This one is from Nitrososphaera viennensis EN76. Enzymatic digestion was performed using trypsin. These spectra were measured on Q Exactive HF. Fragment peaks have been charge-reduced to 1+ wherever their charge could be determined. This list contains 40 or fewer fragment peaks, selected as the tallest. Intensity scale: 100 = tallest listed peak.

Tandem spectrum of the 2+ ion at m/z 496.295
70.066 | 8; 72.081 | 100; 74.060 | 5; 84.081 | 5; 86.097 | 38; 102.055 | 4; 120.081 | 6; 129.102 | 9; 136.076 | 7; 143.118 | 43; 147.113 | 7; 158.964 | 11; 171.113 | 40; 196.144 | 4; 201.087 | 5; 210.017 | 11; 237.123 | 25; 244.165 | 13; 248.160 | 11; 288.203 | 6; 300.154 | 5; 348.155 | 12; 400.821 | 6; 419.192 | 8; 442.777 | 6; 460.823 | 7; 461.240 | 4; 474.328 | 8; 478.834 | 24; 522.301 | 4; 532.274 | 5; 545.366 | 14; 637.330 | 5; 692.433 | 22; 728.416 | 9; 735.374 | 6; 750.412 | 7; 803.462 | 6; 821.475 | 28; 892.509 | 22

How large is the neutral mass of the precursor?
Subtract 1.00728 from the m/z and multiply the result by 2: 990.575 Da.

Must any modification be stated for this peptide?
No modification to report.

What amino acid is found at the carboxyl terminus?
Lysine [K].

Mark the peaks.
[(147.113, "y1 +K"), (248.160, "y2 +T"), (474.328, "y4 +IL"), (545.366, "y5 +A"), (692.433, "y6 +F"), (821.475, "y7 +E"), (892.509, "y8 +A"), (171.113, "b2 +VA"), (300.154, "b3 +E"), (129.102, "y1-H2O"), (803.462, "y7-H2O"), (143.118, "a2"), (201.087, "int AE"), (348.155, "int AEF"), (419.192, "int AEFA"), (461.240, "int EFAI"), (72.081, "imm. V"), (74.060, "imm. T"), (84.081, "imm. K-NH3"), (86.097, "imm. L/I"), (102.055, "imm. E"), (120.081, "imm. F")]

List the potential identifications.
VAEFAILTK [99%]

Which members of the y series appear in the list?
y1, y2, y4, y5, y6, y7 and y8.

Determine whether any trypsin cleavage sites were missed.
None.

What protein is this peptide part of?
Aspartate--tRNA(Asp) ligase (aspS1, A0A060HLS2), residues 90 to 98.